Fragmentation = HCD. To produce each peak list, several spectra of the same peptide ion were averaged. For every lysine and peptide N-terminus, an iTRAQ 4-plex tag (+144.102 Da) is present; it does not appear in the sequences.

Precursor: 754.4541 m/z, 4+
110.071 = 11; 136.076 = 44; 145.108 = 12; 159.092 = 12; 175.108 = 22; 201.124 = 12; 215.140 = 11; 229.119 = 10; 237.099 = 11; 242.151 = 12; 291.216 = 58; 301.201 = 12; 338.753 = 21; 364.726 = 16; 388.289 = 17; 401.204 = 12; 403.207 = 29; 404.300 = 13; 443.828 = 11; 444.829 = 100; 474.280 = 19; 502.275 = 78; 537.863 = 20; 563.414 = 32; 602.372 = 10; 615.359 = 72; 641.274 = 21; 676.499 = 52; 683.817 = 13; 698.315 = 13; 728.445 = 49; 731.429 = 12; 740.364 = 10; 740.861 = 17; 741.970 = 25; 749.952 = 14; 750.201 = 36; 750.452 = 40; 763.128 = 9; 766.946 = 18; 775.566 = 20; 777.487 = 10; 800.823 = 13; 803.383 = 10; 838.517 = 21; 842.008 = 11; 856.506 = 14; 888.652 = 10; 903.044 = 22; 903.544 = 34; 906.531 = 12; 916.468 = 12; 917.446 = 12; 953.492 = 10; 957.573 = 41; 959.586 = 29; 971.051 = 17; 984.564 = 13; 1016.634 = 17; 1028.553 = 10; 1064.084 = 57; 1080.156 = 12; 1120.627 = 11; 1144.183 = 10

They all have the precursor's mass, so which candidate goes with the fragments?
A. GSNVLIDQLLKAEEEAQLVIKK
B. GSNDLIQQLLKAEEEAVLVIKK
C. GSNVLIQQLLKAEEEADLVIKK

Choice C, GSNVLIQQLLKAEEEADLVIKK. b and y ions matched in the spectrum: 18 for A, 12 for B and 31 for C.

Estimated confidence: very strong, 99%
Interpreted peaks: 145.108 = tag ion; 201.124 = int DL-28; 229.119 = int DL; 242.151 = int IQ; 291.216 = y1; 338.753 = y3(2+); 388.289 = y4(2+); 403.207 = b3; 444.829 = y5(2+); 474.280 = a4; 502.275 = b4; 537.863 = y7(2+); 563.414 = y2; 615.359 = b5; 676.499 = y3; 728.445 = b6; 731.429 = y10(2+); 741.970 = b11(2+); 749.952 = parent-18(4+); 750.201 = parent-17(4+); 750.452 = parent-17(4+) iso1; 763.128 = y16(3+); 766.946 = y11(2+); 775.566 = y4; 777.487 = b12(2+); 800.823 = y17(3+); 838.517 = y18(3+); 842.008 = b13(2+); 856.506 = b7; 888.652 = y5; 903.044 = y12(2+); 903.544 = y12(2+) iso1; 906.531 = b14(2+); 959.586 = y13(2+); 971.051 = b15(2+); 984.564 = b8; 1064.084 = b17(2+); 1080.156 = y15(2+); 1120.627 = b18(2+); 1144.183 = y16(2+)